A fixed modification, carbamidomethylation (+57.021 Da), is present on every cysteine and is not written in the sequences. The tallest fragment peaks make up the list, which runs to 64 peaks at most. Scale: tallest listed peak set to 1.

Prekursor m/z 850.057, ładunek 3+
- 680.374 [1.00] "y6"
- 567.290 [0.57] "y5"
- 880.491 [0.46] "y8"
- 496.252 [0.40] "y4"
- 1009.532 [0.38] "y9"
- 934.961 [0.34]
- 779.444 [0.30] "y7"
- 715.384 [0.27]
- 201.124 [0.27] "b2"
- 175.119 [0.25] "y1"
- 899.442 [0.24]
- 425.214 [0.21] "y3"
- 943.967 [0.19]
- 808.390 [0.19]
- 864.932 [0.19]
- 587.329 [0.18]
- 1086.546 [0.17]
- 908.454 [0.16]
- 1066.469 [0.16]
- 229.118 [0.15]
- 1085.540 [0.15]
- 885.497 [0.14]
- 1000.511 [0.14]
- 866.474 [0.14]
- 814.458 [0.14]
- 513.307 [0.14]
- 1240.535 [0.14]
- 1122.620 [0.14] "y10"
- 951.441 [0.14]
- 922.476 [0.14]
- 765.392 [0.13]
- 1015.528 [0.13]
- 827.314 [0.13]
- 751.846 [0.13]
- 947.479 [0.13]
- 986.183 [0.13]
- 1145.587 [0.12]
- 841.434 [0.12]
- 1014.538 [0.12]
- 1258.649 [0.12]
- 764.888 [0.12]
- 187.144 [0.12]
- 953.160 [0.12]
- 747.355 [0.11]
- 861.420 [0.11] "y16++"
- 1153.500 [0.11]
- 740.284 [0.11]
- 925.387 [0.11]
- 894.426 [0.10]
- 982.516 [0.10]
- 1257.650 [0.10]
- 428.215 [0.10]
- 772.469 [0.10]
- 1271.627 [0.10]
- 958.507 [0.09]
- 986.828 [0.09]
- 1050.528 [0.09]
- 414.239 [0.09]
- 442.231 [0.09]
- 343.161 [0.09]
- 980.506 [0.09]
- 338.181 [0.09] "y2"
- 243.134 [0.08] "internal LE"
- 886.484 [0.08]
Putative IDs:
- VTSECYSPEDNGSLETVIAASYR, confident
Formula: C107H166N28O42S
Matched intensity: 38%
Bonds covered: 12 of 22
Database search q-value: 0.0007
Stretches of unproven order: V1-T2, S3-S7, P8-S13

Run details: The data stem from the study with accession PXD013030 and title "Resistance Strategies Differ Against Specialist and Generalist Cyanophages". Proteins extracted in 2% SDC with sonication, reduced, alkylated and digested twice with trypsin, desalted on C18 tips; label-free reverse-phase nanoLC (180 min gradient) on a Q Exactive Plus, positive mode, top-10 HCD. Sample conditions: organism: Synechococcus; treatment: cyanophage infection. The proteins had been digested by trypsin. Fragmentation technique: HCD.